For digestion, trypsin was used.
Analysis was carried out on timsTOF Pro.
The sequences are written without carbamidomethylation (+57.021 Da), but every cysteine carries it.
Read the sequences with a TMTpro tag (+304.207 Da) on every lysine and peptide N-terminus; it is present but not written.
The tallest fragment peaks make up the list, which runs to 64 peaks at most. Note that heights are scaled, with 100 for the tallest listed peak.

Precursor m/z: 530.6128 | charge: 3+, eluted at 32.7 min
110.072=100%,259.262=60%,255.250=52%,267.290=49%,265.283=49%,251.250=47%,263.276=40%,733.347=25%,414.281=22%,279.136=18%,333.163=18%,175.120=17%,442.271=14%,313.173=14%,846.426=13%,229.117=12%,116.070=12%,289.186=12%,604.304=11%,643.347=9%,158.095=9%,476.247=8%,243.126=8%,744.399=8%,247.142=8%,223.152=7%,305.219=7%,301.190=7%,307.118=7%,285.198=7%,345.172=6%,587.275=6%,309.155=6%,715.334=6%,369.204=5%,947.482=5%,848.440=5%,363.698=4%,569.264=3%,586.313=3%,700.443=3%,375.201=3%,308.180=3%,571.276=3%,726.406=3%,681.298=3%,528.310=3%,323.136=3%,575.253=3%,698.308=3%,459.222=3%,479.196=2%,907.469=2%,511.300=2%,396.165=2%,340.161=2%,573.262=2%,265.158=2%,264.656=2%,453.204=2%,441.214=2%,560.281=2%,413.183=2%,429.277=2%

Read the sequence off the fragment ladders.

The precursor has m/z 530.6128 and charge 3+, which gives a neutral mass of 1588.817 Da.

y ions, from the C-terminus, starting at water plus a proton (19.018):
y1 175.120: +156.102 = R
y3 375.201: +200.081 = a gap, perhaps A + E
y4 476.247: +101.046 = T
y5 604.304: +128.057 = Q
y6 733.347: +129.043 = E
y7 846.426: +113.079 = L/I
y8 947.482: +101.056 = T
Last y ion to MH+: 642.34 = unidentified residues

The b series is read from the N-terminus and starts from a proton (1.007):
b1 442.271: +441.264 = H with the terminal +304.21
b3 643.347: +201.076 = a gap, perhaps N + S
b4 744.399: +101.052 = T

So far the sequence reads H{201.076}TLEQT{200.081}R, with masses in place of the unread parts. L is written for L/I.

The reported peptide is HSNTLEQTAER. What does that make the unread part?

201.076: SN, 201.075 by calculation
200.081: AE, 200.080 by calculation
Peptide mass: 1588.813 Da (calculated).

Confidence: very high, 99%
Explained peaks: 110.072 = Imm-H; 158.095 = y1-NH3; 175.120 = y1; 265.158 = b2 2+; 313.173 = b3-H2O 2+; 363.698 = b4-H2O 2+; 375.201 = y3; 414.281 = a1; 442.271 = b1; 459.222 = y4-NH3; 476.247 = y4; 511.300 = b2-H2O; 587.275 = y5-NH3; 604.304 = y5; 643.347 = b3; 715.334 = y6-H2O; 733.347 = y6; 744.399 = b4; 846.426 = y7; 947.482 = y8